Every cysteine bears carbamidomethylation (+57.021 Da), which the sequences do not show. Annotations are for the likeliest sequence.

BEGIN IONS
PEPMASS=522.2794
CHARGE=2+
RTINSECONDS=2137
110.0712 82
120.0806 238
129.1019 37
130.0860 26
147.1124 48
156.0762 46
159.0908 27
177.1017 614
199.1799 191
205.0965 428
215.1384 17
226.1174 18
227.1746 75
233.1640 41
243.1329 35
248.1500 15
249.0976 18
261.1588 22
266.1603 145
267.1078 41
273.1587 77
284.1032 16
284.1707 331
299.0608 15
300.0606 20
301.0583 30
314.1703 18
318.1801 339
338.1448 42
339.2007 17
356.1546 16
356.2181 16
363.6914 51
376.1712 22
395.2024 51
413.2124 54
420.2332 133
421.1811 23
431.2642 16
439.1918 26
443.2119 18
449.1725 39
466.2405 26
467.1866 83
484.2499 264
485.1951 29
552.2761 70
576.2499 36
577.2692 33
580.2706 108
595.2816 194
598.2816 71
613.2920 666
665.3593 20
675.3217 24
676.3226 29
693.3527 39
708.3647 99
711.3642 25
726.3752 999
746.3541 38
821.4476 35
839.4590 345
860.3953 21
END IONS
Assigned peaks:
mz,ion
147.11,y1
284.17,y2
413.21,y3
484.25,y4
613.29,y5
726.38,y6
363.69,y6 2+
839.46,y7
420.23,y7 2+
205.10,b2
318.18,b3
431.26,b4
129.10,y1-H2O
130.09,y1-NH3
266.16,y2-H2O
395.20,y3-H2O
466.24,y4-H2O
595.28,y5-H2O
708.36,y6-H2O
821.45,y7-H2O
177.10,a2
199.18,internal II-CO
215.14,internal IE-CO
227.17,internal II
233.16,internal FI-CO
243.13,internal IE
249.10,internal EH-H2O
261.16,internal FI
267.11,internal EH
314.17,internal IEA
338.14,internal AEH
356.22,internal IIE
443.21,internal IEAE
467.19,internal EAEH
110.07,H immonium
120.08,F immonium
Plausible peptides:
* GFIIEAEHK (99%)
Formula: C48H74N12O14
Mass error: -0.5 ppm
Protein's organism: Homo sapiens
Neutral mass: 1042.544 Da

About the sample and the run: Source organism: Homo sapiens. These are HCD spectra.